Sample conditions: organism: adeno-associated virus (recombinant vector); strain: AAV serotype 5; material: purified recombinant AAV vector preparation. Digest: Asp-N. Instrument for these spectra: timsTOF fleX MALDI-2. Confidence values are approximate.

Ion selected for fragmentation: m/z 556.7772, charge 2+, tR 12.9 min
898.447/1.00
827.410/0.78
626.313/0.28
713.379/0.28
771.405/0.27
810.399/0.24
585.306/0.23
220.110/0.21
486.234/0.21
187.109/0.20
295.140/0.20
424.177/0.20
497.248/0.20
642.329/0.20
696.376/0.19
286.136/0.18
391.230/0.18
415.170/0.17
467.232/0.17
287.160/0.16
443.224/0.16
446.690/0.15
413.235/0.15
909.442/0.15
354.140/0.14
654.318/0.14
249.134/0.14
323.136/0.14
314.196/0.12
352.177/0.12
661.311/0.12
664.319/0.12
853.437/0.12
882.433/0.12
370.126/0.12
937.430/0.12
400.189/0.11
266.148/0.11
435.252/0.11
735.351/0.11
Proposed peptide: DVANARPQGGQ
Assignment confidence: 99%
Modifications: none
Precursor mass error: +2.5 ppm
Observed mass: 1111.540 Da
Order taken from the database: D1-V2, P7-G9, G10-Q11
Annotated peaks: 898.45 = y9 | 827.41 = y8 | 713.38 = y7 | 810.40 = y8-17 | 486.23 = y5 | 187.11 = a2 | 642.33 = y6 | 286.14 = b3 | 909.44 = b9 | 400.19 = b4